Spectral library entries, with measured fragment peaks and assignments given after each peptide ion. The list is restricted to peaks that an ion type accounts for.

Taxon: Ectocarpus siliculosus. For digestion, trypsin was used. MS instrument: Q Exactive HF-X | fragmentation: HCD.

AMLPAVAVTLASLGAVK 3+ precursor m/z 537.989
1) 958.58,175 "y10"
2) 859.52,439 "y9"
3) 758.47,452 "y8"
4) 645.39,1000 "y7"
5) 583.32,237 "b6"
6) 574.36,623 "y6"
7) 374.24,240 "y4"
8) 316.17,181 "b3"
9) 246.18,137 "y2"
10) 203.09,884 "b2"
11) 175.09,813 "a2"
12) 147.11,157 "y1"
13) 129.10,360 "y1-H2O"
Estimated confidence: 0.99

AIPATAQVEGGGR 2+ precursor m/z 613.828
1) 1042.53,258 "y11"
2) 945.48,128 "y10"
3) 874.44,340 "y9"
4) 773.39,179 "y8"
5) 702.35,171 "y7"
6) 574.29,176 "y6"
7) 568.31,37 "PATAQV internal"
8) 521.77,1000 "y11^2"
9) 512.76,332 "y11-H2O^2"
10) 475.23,150 "y5"
11) 469.24,73 "PATAQ internal"
12) 428.72,28 "y9-H2O^2"
13) 346.18,120 "y4"
14) 341.18,68 "PATA internal"
15) 270.15,177 "PAT internal"
16) 252.13,33 "PAT-H2O internal"
17) 185.13,95 "b2"
18) 175.12,71 "y1"
19) 173.09,38 "AT internal"
20) 169.10,341 "PA internal"
21) 157.13,314 "a2"
22) 141.10,201 "PA-CO internal"
23) 102.06,29 "imm. E"
24) 101.07,26 "imm. Q"
25) 86.10,148 "imm. L/I"
Estimated confidence: 0.99

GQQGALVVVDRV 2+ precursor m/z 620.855
1) 1055.63,316 "y10"
2) 927.56,528 "y9"
3) 870.54,127 "y8"
4) 799.50,420 "y7"
5) 686.42,498 "y6"
6) 587.35,544 "y5"
7) 519.31,211 "y10-H2O^2"
8) 488.28,276 "y4"
9) 389.21,115 "y3"
10) 314.14,166 "b3"
11) 297.12,174 "b3-NH3"
12) 274.19,204 "y2"
13) 257.12,137 "QQ internal"
14) 186.09,655 "b2"
15) 185.13,217 "AL internal"
16) 169.06,278 "b2-NH3"
17) 158.09,94 "a2"
18) 157.13,814 "AL-CO internal"
19) 129.07,158 "GA internal"
20) 101.07,357 "imm. Q"
21) 86.10,1000 "imm. L/I"
Estimated confidence: 0.99

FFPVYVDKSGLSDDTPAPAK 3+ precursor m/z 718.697
1) 1500.76,57 "y15"
2) 1401.69,131 "y14"
3) 1286.66,73 "y13"
4) 1158.57,374 "y12"
5) 1071.53,217 "y11"
6) 1014.51,70 "y10"
7) 930.47,486 "y18^2"
8) 921.47,53 "y18-H2O^2"
9) 901.43,330 "y9"
10) 881.95,264 "y17^2"
11) 832.41,1000 "y16^2"
12) 823.41,100 "y16-H2O^2"
13) 814.40,137 "y8"
14) 750.88,188 "y15^2"
15) 701.35,220 "y14^2"
16) 699.37,145 "y7"
17) 643.83,87 "y13^2"
18) 620.65,335 "y18^3"
19) 584.34,274 "y6"
20) 574.29,111 "PVYVD internal"
21) 506.26,55 "YVDK internal"
22) 483.29,329 "y5"
23) 466.27,64 "y5-NH3"
24) 459.26,86 "PVYV internal"
25) 386.24,71 "y4"
26) 360.19,306 "PVY internal"
27) 315.20,641 "y3"
28) 295.14,210 "b2"
29) 267.15,895 "a2"
30) 263.14,115 "VY internal"
31) 244.13,136 "DK internal"
32) 235.14,172 "VY-CO internal"
33) 218.15,82 "y2"
34) 197.13,596 "PV internal"
35) 169.13,960 "PV-CO internal"
36) 169.10,61 "PA internal"
Estimated confidence: 0.99

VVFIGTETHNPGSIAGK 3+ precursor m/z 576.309
1) 1268.62,115 "y13"
2) 981.51,89 "y10"
3) 880.46,103 "y9"
4) 764.89,385 "y15^2"
5) 755.89,54 "y15-H2O^2"
6) 743.40,170 "y8"
7) 691.36,261 "y14^2"
8) 682.35,61 "y14-H2O^2"
9) 634.81,547 "y13^2"
10) 629.36,370 "y7"
11) 625.81,121 "y13-H2O^2"
12) 606.31,86 "y12^2"
13) 491.26,68 "y10^2"
14) 440.74,48 "y9^2"
15) 346.21,153 "b3"
16) 275.17,235 "y3"
17) 261.16,105 "FI internal"
18) 247.14,49 "VF internal"
19) 233.17,476 "FI-CO internal"
20) 204.13,229 "y2"
21) 199.14,526 "b2"
22) 186.12,54 "y2-H2O"
23) 171.15,1000 "a2"
24) 147.11,129 "y1"
25) 130.09,74 "y1-NH3"
26) 129.10,333 "y1-H2O"
27) 120.08,535 "imm. F"
Estimated confidence: 0.99